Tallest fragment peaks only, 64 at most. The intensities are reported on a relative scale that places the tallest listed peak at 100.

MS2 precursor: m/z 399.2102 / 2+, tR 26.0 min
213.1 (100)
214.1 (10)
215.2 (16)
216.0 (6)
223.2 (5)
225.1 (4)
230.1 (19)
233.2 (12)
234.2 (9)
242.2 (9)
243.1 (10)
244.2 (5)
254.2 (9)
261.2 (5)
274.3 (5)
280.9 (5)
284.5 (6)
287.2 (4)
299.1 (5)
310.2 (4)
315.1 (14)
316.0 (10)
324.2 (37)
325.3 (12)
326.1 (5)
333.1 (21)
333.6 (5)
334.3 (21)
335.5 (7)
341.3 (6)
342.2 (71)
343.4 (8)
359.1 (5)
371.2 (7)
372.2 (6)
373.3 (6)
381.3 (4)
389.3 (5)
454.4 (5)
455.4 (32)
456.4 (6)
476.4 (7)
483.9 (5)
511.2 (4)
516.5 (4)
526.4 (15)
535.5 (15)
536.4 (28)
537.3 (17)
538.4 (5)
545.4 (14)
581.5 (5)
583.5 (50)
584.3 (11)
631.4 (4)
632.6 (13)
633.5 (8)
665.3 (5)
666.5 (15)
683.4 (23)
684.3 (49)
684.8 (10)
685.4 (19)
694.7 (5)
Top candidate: LTGAIEGH (0.99)
Chemical formula: C34H56N10O12; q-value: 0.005; Measured neutral mass: 796.406 Da; Cleavage: one end was not made by the enzyme; Residues the ladder does not order: G7-H8
Annotation:
- 213.1: y2+
- 215.2: b2+
- 254.2: b3-H2O+
- 324.2: y3-H2O+
- 342.2: y3+
- 455.4: y4+
- 526.4: y5+
- 583.5: y6+
- 584.3: y6+ isotope
- 684.3: y7+

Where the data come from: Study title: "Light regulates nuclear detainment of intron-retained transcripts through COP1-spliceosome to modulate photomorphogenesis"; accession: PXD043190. Origin (species): Arabidopsis thaliana. Sample conditions: genotype: DCS4 overexpression (Flag tag); treatment: immunoprecipitation bait DCS4 (Flag tag). Cleavage enzyme: trypsin. The mass spectrometer used was Orbitrap Fusion, with HCD as the fragmentation method. Expect fragment mass errors of up to 0.5 m/z.